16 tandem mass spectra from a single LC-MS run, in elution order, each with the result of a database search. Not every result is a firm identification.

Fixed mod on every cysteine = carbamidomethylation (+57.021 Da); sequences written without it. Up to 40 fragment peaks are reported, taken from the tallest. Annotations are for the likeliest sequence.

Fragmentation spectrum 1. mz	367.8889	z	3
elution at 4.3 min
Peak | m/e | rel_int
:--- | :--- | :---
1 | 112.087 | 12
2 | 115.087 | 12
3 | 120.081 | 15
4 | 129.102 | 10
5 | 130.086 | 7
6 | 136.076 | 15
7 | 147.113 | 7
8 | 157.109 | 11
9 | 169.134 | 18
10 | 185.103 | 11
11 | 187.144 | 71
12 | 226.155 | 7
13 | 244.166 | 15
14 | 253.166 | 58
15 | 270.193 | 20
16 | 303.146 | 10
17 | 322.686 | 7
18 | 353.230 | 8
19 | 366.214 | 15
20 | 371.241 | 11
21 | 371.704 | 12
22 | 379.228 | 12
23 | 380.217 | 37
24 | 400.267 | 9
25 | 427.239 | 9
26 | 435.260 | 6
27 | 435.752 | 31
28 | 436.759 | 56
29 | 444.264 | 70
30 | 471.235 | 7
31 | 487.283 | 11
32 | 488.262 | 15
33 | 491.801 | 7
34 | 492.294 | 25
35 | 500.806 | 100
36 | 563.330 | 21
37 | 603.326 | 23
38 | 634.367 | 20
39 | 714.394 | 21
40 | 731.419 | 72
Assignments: 500.806 y8^2, 731.419 y6, 187.144 a2, 444.264 y7^2, 435.752 y7-NH3^2, 492.294 y8-NH3^2, 563.330 y4, 714.394 y6-NH3, 634.367 y5, 270.193 IR internal, 136.076 imm Y, 244.166 y2, 366.214 y6^2, 488.262 RPAY internal, 112.087 imm R-NH3, 371.241 b3, 129.102 y1-H2O, 400.267 y3, 353.230 b3-H2O, 226.155 y2-H2O, 147.113 y1, 130.086 y1-NH3
Proposed sequence: TIRPAYRPK [almost certain, 99%]
Share of listed intensity explained: 64%

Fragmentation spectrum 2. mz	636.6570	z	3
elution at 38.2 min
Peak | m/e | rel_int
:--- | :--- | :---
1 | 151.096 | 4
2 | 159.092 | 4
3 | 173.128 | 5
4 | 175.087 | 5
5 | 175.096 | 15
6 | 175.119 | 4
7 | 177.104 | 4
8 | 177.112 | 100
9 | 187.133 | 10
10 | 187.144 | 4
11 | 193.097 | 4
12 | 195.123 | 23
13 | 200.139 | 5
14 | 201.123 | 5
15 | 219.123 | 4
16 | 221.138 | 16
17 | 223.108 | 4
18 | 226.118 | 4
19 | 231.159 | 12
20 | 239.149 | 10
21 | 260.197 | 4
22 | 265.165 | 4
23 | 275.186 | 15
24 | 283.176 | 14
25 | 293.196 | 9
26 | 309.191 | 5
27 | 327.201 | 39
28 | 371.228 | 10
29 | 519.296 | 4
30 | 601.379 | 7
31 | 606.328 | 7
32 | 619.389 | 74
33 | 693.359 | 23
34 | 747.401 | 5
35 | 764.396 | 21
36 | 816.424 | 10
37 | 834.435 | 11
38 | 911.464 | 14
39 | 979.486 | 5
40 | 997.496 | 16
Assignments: 693.359 y6, 764.396 y7, 997.496 b9, 911.464 y8, 834.435 b8, 371.228 y3-NH3, 816.424 b8-H2O, 606.328 y5, 979.486 b9-H2O, 747.401 b7, 260.197 y2, 519.296 y4
Proposed sequence: KPLSASYSYFASSMQLK [almost certain, 99%]
Share of listed intensity explained: 24%

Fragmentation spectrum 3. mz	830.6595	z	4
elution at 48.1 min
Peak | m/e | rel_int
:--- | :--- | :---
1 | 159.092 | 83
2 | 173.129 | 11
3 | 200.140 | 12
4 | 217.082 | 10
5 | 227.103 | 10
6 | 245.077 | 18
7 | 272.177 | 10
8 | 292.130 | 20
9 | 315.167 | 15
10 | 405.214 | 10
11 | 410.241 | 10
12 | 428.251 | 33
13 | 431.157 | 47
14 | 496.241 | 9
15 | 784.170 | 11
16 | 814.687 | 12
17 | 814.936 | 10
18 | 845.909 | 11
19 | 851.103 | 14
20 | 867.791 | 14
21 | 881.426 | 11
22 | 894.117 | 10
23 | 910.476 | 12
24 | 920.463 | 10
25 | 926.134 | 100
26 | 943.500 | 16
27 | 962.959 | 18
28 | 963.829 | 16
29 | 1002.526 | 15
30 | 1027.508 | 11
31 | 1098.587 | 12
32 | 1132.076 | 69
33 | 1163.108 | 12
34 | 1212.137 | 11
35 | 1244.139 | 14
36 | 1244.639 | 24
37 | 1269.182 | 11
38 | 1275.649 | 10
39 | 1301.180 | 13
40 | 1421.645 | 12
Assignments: 926.134 y25^3, 159.092 imm W, 1132.076 y20^2, 431.157 b3, 292.130 YAG internal, 962.959 y17^2, 245.077 b2, 963.829 y26^3, 845.909 y15^2, 881.426 y16^2, 217.082 a2, 405.214 YAGL internal, 1275.649 y23^2, 227.103 PE internal
Proposed sequence: DEWLPESSLPIKYAGLSTCFRQEVGSHGR [highly likely, 90%]
Share of listed intensity explained: 56%

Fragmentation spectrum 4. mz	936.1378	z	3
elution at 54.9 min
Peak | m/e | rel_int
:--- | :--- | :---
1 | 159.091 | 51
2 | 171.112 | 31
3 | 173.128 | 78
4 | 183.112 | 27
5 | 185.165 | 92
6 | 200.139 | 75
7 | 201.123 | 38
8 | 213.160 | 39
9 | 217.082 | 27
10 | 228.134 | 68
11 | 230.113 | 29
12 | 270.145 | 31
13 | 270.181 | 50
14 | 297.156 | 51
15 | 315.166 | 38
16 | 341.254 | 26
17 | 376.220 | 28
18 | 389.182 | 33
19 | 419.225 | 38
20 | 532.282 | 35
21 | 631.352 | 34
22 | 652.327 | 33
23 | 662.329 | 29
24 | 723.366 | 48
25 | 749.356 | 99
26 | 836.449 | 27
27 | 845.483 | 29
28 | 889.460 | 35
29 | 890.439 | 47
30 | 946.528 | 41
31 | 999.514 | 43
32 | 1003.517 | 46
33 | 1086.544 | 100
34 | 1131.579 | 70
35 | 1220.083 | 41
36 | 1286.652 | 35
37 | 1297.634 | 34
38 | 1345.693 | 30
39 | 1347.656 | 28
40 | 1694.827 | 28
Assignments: 1086.544 y10, 1131.579 b11, 723.366 y7, 890.439 b8, 1003.517 b9, 999.514 y9, 1286.652 y12, 652.327 y6, 230.113 GAT internal, 1347.656 b13, 376.220 y4, 836.449 y8
Proposed sequence: AGDLYRVDIGATDTASISYLAFEAASK as its M+1 isotope [highly likely, 90%]
Share of listed intensity explained: 30%

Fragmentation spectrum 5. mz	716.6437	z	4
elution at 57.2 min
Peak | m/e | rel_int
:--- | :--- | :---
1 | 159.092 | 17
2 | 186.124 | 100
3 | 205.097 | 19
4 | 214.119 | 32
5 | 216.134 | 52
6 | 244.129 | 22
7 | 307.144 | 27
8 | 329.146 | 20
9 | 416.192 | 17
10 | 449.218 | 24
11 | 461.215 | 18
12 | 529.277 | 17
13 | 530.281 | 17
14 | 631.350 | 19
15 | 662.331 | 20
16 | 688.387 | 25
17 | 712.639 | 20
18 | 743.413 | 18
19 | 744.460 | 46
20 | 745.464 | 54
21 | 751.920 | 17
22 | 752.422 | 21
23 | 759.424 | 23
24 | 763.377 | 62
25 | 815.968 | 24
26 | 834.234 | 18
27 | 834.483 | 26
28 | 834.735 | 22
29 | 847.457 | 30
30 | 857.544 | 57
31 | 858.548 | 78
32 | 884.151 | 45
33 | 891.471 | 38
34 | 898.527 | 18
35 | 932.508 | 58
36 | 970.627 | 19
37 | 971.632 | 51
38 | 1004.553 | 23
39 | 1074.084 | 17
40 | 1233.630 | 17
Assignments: 186.124 a2, 763.377 y7, 884.151 y24^3, 891.471 y8, 214.119 b2, 307.144 y2, 815.968 y15^2, 449.218 y4, 1004.553 y9, 752.422 y14^2+i, 662.331 y6, 329.146 b3, 631.350 y12^2, 743.413 y14-NH3^2, 751.920 y14^2, 1233.630 b11, 1074.084 y20^2
Proposed sequence: NVDFLKNMTAVKQLGSILKTNVAACK [highly likely, 90%]
Share of listed intensity explained: 42%
Probable co-eluting peptide: FGANAILGVSLAVAK [z=2] - 205.097 b2, 461.215 b5, 744.460 y8, 857.544 y9, 970.627 y10

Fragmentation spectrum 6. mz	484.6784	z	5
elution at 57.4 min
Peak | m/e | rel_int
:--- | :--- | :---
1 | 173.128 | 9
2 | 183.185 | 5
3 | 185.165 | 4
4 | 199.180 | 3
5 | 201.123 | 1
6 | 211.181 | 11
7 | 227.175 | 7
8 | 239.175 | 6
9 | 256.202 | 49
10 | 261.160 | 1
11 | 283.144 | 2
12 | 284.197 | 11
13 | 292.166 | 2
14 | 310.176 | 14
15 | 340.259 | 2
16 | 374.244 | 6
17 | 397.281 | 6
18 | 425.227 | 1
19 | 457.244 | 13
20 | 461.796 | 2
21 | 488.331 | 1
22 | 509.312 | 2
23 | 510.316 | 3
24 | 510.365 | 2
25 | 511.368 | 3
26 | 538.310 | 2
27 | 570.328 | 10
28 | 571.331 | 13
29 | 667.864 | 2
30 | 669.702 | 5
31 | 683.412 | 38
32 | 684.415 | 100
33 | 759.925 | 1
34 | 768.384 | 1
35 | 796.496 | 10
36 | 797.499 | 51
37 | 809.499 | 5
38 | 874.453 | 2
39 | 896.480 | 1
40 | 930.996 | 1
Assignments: 374.244 y6-H2O^2, 669.702 y16^3, 185.165 a2
Proposed sequence: VISIGFYRMLKSMQTYKIIK [about even, 60%]

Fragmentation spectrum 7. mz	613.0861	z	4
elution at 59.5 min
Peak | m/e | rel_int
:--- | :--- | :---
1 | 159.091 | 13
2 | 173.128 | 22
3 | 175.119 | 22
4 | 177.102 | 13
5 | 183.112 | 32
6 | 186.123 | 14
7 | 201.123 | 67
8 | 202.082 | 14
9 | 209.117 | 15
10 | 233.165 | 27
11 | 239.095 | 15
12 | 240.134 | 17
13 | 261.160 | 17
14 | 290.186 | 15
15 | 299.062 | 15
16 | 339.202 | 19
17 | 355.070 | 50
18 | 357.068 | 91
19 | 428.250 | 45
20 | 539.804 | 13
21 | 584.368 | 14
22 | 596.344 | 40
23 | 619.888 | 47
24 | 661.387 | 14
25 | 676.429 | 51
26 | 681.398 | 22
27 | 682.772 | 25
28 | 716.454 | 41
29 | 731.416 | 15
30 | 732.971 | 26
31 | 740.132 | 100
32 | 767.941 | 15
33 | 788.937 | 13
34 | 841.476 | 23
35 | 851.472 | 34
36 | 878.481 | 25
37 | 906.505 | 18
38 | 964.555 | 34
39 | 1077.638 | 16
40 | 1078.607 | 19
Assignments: 596.344 y12^2, 878.481 y9, 175.119 y1, 681.398 y14^2, 1078.607 y11, 731.416 y8, 186.123 b2, 539.804 y11^2
Proposed sequence: GKTVLDVGCGTGILSIFASKAGAAR [highly likely, 90%]
Share of listed intensity explained: 15%

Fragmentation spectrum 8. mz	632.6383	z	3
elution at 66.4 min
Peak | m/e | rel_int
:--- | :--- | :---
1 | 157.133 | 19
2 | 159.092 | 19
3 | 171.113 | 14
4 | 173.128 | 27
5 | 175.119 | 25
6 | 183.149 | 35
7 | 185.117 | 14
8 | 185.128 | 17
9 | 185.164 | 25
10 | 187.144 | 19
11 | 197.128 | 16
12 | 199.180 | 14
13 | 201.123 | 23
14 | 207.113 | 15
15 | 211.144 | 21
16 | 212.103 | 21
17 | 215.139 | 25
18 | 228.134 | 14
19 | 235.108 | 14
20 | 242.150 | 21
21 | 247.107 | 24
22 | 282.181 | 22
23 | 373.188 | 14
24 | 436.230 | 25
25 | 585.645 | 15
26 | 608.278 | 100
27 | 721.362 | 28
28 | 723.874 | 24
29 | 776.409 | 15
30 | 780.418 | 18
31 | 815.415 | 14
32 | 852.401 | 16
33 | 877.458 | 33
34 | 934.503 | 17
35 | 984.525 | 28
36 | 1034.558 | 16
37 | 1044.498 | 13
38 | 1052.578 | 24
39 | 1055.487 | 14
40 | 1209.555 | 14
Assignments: 608.278 y5, 721.362 y6, 175.119 y1, 436.230 y3, 852.401 y7, 1209.555 y10, 373.188 MLQ internal, 228.134 b3, 1044.498 b10
Proposed sequence: GVASMLQIDEMLGDFNR [highly likely, 90%]
Share of listed intensity explained: 29%

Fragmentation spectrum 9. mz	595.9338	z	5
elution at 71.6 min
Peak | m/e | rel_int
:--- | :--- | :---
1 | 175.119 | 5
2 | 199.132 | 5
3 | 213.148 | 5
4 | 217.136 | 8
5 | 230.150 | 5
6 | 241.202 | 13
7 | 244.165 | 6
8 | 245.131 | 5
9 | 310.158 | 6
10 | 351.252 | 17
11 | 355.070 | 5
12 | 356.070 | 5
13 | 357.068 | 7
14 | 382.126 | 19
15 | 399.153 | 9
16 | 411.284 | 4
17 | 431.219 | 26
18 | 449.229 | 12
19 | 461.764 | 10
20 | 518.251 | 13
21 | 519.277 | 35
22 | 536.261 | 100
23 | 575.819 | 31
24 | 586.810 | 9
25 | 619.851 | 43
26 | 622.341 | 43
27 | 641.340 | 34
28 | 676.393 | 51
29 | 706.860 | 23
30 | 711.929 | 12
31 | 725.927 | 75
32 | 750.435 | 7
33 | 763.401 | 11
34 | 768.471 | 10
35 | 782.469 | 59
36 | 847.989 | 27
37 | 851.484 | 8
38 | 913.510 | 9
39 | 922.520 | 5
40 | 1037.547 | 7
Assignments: 725.927 b14^2, 782.469 b15^2, 676.393 b13^2, 622.341 y5, 619.851 b12^2, 519.277 y9^2, 641.340 y11^2, 575.819 y10^2, 847.989 b16^2, 706.860 y12^2, 763.401 y13^2, 461.764 y8^2, 913.510 b17^2, 217.136 LM-CO internal, 851.484 y7, 750.435 y6, 1037.547 y9, 922.520 y8, 245.131 LM internal, 230.150 TK internal, 175.119 y1
Proposed sequence: GRQVIAVARTADLVLMMLDATKPNVHR [highly likely, 90%]
Share of listed intensity explained: 64%

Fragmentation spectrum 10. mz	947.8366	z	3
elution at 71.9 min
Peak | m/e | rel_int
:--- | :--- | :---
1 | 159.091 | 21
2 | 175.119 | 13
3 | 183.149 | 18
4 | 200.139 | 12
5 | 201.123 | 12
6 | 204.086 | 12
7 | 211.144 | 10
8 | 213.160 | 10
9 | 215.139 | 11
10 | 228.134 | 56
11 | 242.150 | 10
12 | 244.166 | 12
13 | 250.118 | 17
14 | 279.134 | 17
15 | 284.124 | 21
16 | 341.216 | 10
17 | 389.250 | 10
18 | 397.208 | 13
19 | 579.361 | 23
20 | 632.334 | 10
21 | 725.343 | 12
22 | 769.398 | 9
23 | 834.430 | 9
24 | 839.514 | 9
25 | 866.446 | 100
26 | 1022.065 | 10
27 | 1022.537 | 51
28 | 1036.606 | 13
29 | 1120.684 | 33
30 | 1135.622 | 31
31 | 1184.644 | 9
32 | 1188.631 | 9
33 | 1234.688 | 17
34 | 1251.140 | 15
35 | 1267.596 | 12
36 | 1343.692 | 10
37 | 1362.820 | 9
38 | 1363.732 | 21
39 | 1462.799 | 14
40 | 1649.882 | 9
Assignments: 866.446 y8, 228.134 b2, 1022.537 y10, 1135.622 y11, 159.091 imm W, 284.124 PGE internal, 1363.732 y13, 183.149 LP-CO internal, 1234.688 y12, 1251.140 y25^2, 1462.799 y14, 175.119 y1, 397.208 LPGE internal, 200.139 a2, 215.139 TL internal, 389.250 y3, 242.150 LGA internal, 211.144 LP internal, 341.216 b3, 632.334 y6, 213.160 VI internal, 769.398 y7, 834.430 y25^3
Proposed sequence: INLPGELGAAEGAWVEVIGVPHGADTLR [highly likely, 90%]
Share of listed intensity explained: 68%

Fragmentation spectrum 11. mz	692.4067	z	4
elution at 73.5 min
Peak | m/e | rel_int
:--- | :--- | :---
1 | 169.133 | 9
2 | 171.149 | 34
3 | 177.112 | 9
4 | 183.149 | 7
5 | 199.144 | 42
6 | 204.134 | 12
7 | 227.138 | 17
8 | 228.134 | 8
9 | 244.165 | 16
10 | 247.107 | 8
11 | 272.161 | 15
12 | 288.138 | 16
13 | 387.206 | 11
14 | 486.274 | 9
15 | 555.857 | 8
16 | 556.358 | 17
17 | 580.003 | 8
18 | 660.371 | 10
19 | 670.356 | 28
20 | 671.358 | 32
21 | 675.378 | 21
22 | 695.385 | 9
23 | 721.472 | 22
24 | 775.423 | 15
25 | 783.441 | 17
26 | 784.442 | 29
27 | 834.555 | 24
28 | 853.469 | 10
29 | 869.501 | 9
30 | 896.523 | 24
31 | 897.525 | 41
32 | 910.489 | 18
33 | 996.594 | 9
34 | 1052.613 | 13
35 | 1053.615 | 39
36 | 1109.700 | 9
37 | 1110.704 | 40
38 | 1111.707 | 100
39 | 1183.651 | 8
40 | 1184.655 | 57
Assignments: 834.555 b7, 721.472 b6, 910.489 y16^2, 775.423 y13^2, 853.469 y15^2, 660.371 y11^2
Proposed sequence: RPLILQLINGVTEYGEFLHIKGKK [highly likely, 90%]
Share of listed intensity explained: 12%
Probable co-eluting peptide: VVMGVILGYFVGK [z=2] - 199.144 b2, 204.134 y2, 387.206 b4, 486.274 b5, 670.356 y6, 783.441 y7, 896.523 y8, 1052.613 y10, 1183.651 y11

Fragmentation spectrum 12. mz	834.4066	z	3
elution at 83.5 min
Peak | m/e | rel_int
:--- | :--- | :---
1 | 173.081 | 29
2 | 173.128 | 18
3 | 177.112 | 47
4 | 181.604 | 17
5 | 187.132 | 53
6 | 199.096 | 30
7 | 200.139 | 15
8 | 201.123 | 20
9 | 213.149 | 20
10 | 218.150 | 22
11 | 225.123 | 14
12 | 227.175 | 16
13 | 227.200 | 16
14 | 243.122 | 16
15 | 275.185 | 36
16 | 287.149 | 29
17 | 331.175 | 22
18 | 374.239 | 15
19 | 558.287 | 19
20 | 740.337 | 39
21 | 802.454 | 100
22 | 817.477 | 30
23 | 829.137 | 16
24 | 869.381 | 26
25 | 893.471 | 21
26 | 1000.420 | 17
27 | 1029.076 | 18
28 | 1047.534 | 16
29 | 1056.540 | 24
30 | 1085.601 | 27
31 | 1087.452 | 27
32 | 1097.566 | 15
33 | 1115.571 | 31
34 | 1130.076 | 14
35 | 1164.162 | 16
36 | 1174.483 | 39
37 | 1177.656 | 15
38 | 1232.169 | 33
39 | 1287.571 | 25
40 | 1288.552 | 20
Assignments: 740.337 y6, 1174.483 y10, 1115.571 b11, 1087.452 y9, 869.381 y7, 1287.571 y11, 893.471 b9-H2O, 1000.420 y8, 1097.566 b11-H2O
Proposed sequence: QPSLADLSVFGVLSSMEGCQTFK [highly likely, 90%]
Share of listed intensity explained: 23%

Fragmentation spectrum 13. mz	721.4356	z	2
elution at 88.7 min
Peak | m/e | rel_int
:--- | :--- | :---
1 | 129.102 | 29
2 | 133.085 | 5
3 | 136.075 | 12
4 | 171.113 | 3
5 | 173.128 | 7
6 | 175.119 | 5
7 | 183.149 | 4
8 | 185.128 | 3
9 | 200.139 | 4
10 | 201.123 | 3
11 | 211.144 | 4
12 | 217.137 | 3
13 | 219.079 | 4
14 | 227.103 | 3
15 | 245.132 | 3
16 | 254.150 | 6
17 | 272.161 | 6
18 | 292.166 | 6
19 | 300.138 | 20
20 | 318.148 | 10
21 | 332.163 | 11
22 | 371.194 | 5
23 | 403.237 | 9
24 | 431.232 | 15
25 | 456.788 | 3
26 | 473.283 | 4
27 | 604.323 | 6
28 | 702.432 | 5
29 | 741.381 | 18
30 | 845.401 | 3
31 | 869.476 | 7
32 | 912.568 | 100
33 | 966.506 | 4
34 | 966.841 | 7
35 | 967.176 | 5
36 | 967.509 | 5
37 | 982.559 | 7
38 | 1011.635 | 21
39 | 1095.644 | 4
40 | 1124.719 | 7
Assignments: 912.568 y8, 1011.635 y9, 300.138 b3-H2O, 431.232 b4, 332.163 SMI internal, 318.148 b3, 403.237 a4, 1124.719 y10, 702.432 y6, 175.119 y1, 183.149 PI-CO internal, 219.079 SM internal, 211.144 PI internal, 217.137 MI-CO internal, 185.128 LA internal, 245.132 MI internal, 456.788 y8^2
Proposed sequence: VSMIVPIVMLAIR [highly likely, 90%]
Share of listed intensity explained: 59%

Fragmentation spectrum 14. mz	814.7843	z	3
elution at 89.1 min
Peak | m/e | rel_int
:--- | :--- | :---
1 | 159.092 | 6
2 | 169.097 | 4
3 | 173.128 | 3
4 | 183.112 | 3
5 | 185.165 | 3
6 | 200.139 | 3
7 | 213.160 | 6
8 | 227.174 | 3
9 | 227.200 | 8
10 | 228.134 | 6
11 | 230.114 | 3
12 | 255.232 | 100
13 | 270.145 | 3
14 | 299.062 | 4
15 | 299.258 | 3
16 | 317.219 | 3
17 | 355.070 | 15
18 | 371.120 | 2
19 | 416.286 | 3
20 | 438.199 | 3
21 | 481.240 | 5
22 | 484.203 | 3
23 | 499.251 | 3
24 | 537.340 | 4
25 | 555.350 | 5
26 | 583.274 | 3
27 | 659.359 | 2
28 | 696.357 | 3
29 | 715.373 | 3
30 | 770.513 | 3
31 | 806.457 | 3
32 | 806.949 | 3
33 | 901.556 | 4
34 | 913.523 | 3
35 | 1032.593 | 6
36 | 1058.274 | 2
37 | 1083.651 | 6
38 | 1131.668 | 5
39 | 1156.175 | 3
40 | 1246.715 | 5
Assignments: 1032.593 y9, 1131.668 y10, 901.556 y8, 770.513 y7, 806.457 y15-H2O^2, 583.274 b6-H2O, 416.286 y4, 806.949 y15-NH3^2, 696.357 b7-H2O, 484.203 b5-H2O, 317.219 y3, 371.120 b4-H2O
Proposed sequence: EDGSIVIVPATQTVMMQLLVGIK [highly likely, 90%]
Share of listed intensity explained: 16%

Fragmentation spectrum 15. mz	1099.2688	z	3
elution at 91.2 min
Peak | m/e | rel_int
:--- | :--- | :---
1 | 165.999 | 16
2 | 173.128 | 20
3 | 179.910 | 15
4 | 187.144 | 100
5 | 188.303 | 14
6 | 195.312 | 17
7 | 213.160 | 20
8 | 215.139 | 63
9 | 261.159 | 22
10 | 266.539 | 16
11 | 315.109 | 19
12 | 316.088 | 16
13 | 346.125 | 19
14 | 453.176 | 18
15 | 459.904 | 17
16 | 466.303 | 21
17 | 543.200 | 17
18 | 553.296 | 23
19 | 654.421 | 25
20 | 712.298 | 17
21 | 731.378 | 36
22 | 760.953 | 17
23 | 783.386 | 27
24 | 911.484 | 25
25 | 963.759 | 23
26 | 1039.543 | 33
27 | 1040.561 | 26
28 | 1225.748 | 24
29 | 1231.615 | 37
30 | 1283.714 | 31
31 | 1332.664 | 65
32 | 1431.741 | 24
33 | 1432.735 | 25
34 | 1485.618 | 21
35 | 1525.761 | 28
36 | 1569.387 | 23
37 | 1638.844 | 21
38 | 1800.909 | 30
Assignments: 187.144 a2, 215.139 b2, 731.378 b6, 1039.543 y9, 1800.909 y15, 783.386 y7, 1040.561 b9, 911.484 y8, 553.296 y5
Proposed sequence: TLLDKCPLVKTIIYIEDQLQKTETTGFK [highly likely, 90%]
Share of listed intensity explained: 36%

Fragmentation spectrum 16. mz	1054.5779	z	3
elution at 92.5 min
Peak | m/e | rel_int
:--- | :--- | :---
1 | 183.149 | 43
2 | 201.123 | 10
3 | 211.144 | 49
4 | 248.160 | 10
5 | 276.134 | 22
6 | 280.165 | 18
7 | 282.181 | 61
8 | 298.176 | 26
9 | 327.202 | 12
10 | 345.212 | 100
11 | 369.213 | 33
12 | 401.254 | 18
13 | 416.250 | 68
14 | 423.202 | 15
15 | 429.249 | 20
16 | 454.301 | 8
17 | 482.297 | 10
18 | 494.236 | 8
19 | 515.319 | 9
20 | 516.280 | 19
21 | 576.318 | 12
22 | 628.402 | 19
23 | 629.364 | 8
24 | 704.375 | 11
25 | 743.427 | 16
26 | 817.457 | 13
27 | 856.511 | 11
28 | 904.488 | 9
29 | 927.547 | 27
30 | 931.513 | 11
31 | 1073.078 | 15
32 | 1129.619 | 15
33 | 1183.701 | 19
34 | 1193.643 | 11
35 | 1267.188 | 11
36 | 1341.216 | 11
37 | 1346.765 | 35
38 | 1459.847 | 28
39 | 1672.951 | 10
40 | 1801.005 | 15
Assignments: 345.212 y3, 416.250 y4, 282.181 PLA internal, 211.144 PL internal, 183.149 PL-CO internal, 1346.765 y12, 369.213 SPLA internal, 1459.847 y13, 927.547 y9, 298.176 b3, 276.134 FQ internal, 429.249 PLAF internal, 628.402 y6, 1183.701 y11, 280.165 b3-H2O, 743.427 y7, 1073.078 y20^2, 1801.005 y17, 423.202 FFQ internal, 1129.619 y21^2, 327.202 y3-H2O, 576.318 PLAFF internal, 704.375 PLAFFQ internal, 1193.643 y22^2, 856.511 y8, 1267.188 y23^2, 248.160 y2, 482.297 b5, 1672.951 y15, 201.123 b2, 904.488 b8, 515.319 y5, 454.301 a5, 494.236 AFFQ internal, 629.364 b6
Proposed sequence: ISPLAFFQINTEGANVLYQKAIDLVAPTK [almost certain, 99%]
Share of listed intensity explained: 92%

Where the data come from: The sample derives from Drosophila melanogaster. Ovaries lysed in SDS, acetone precipitated, urea denatured, reduced, alkylated, trypsin digested; biotinylated peptides enriched on streptavidin beads and eluted with acetonitrile/TFA; label-free LC-MS/MS on Orbitrap Eclipse. Conditions of this sample: material: ovary; genotype: transgenic Zucchini-TurboID; treatment: bait: Zucchini-TurboID; extract: streptavidin-enriched biotinylated peptides. Digestion of the proteins employed trypsin. The spectra come from Orbitrap Eclipse, and fragmentation was by HCD.